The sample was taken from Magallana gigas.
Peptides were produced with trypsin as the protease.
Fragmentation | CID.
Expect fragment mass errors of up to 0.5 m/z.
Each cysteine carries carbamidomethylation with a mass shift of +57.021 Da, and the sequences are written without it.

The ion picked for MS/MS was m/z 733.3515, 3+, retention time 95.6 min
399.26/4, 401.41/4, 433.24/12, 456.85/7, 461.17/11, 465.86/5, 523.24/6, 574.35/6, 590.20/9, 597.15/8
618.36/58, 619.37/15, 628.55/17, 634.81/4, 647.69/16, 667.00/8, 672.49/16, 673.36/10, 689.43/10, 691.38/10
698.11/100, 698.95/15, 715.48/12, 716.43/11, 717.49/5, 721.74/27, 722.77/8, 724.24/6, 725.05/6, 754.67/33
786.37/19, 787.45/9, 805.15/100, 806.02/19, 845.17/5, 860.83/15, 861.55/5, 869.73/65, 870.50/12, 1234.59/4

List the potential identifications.
(pyro)-QADYETITTFDEPHVHAIK
Confidence in the match: 99%

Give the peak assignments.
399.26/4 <?>, 401.41/4 <y7 2+>, 433.24/12 <a4>, 456.85/7 <?>, 461.17/11 <b4>, 465.86/5 <?>, 523.24/6 <y9 2+>, 574.35/6 <?>, 590.20/9 <b5>, 597.15/8 <y10 2+>
618.36/58 <?>, 619.37/15 <?>, 628.55/17 <?>, 634.81/4 <b11 2+>, 647.69/16 <y11 2+>, 667.00/8 <?>, 672.49/16 <?>, 673.36/10 <?>, 689.43/10 <?>, 691.38/10 <b6>
698.11/100 <y12 2+>, 698.95/15 <?>, 715.48/12 <?>, 716.43/11 <?>, 717.49/5 <?>, 721.74/27 <?>, 722.77/8 <?>, 724.24/6 <?>, 725.05/6 <?>, 754.67/33 <y13 2+>
786.37/19 <b7-H2O>, 787.45/9 <b7-H2O M+1>, 805.15/100 <y14 2+>, 806.02/19 <?>, 845.17/5 <?>, 860.83/15 <?>, 861.55/5 <?>, 869.73/65 <y15 2+>, 870.50/12 <?>, 1234.59/4 <?>

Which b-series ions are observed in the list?
b4, b5, b6 and b11.

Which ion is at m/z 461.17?
You are looking at b4 at m/z 461.17, which corresponds to the first 4 residues (QADY), charge 1+.

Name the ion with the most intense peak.
The identity of the m/z 805.15 peak is y14 2+: the last 14 residues (TITTFDEPHVHAIK), charge 2+.

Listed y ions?
y7, y9, y10, y11, y12, y13, y14 and y15.